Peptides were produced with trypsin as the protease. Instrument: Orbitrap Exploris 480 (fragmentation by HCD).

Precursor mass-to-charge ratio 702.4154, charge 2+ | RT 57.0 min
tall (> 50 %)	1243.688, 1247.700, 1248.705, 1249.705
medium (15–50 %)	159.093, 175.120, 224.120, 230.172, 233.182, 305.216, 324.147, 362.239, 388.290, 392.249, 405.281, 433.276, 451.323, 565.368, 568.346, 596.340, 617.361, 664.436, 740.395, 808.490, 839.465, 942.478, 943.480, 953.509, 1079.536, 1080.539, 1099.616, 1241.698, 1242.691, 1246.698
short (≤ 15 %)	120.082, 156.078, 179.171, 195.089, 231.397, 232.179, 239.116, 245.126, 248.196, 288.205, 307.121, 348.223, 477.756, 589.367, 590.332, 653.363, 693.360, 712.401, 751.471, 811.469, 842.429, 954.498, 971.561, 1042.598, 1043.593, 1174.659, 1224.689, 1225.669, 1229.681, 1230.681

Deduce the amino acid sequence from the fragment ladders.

For the precursor at m/z 702.4154 in charge state 2+, the neutral mass is 1402.816 Da.

y-ion ladder, read starting at the C-terminus, from H2O plus a proton (19.018):
y1 451.323: +432.305 = K(+304.21)
y2 565.368: +114.045 = N
y3 664.436: +99.068 = V
y4 751.471: +87.035 = S
y5 808.490: +57.019 = G
y6 971.561: +163.071 = Y
y7 1042.598: +71.037 = A
Between the last y ion and the whole peptide (MH+): 361.23 = G with the terminal +304.21

b ladder, starting at 1.007 for a proton, read from the N-terminus:
b1 362.239: +361.232 = G with the terminal +304.21
b2 433.276: +71.037 = A
b3 596.340: +163.064 = Y
b4 653.363: +57.023 = G
b5 740.395: +87.032 = S
b6 839.465: +99.070 = V
b7 953.509: +114.044 = N
Gap from the last b ion to MH+ - H2O: 432.30 = K(+304.21)

The peptide (+304.21)-GAYGSVNK(+304.21) is the match, with a theoretical mass of 1402.807 Da.

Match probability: 99%
Peak identities:
305.22,intact tag
362.24,b1+
405.28,a2+
433.28,b2+
451.32,y1+
565.37,y2+
568.35,a3+
596.34,b3+
653.36,b4+
664.44,y3+
712.40,a5+
740.40,b5+
751.47,y4+
808.49,y5+
811.47,a6+
839.47,b6+
953.51,b7+
971.56,y6+
1042.60,y7+
1043.59,y7+ iso1